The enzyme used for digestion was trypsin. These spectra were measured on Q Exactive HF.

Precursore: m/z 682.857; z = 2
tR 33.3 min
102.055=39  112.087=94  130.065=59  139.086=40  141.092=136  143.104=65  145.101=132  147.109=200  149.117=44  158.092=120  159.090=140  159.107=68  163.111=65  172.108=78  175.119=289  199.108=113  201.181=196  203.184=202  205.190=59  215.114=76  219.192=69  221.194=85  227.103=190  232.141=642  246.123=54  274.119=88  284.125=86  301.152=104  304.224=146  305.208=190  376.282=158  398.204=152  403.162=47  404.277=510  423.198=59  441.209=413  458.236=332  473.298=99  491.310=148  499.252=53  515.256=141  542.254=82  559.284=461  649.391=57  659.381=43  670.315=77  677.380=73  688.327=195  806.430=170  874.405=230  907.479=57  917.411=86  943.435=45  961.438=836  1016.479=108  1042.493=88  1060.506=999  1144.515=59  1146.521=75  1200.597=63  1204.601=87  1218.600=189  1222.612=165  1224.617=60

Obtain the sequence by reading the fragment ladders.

The neutral mass is 1363.699 Da for the 2+ precursor at m/z 682.857.

y series read C-terminus first; origin at water plus a proton (19.018):
y1 175.119: +156.101 = R
y2 232.141: +57.022 = G
y4 458.236: +226.095 = a gap that may be E + P (this step gives no order)
y5 559.284: +101.048 = T
y6 688.327: +129.043 = E
y7 874.405: +186.078 = W
y8 961.438: +87.033 = S
What remains between the final y ion and the whole peptide (MH+)? 403.27 = V with the terminal +304.21

b series, N-terminal residue first, counted from a proton (1.007):
b1 404.277: +403.270 = V with the terminal +304.21
b2 491.310: +87.033 = S
b4 806.430: +315.120 = a gap that may be E + W (this step gives no order)
b5 907.479: +101.049 = T

These steps get as far as (+304.21)-VSWET{226.095}GR, leaving the gaps open.

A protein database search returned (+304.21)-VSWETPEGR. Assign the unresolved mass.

226.095 Da is PE, whose residues add up to 226.095.
Total: 1363.704 Da calculated, 1363.699 Da from the precursor.

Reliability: 99%
Interpreted peaks:
m/z 175.12: y1+
m/z 232.14: y2+
m/z 458.24: y4+
m/z 559.28: y5+
m/z 688.33: y6+
m/z 874.41: y7+
m/z 961.44: y8+
m/z 404.28: b1+
m/z 491.31: b2+
m/z 806.43: b4+
m/z 907.48: b5+
m/z 158.09: y1-NH3+
m/z 215.11: y2-NH3+
m/z 441.21: y4-NH3+
m/z 542.25: y5-NH3+
m/z 670.32: y6-H2O+
m/z 943.44: y8-H2O+
m/z 473.30: b2-H2O+
m/z 659.38: b3-H2O+
m/z 376.28: a1+
m/z 649.39: a3+
m/z 199.11: TP internal
m/z 227.10: PE internal
m/z 246.12: SW-CO internal
m/z 274.12: SW internal
m/z 284.13: PEG internal
m/z 403.16: SWE internal
m/z 102.06: Imm-E
m/z 112.09: Imm-R-NH3
m/z 159.09: Imm-W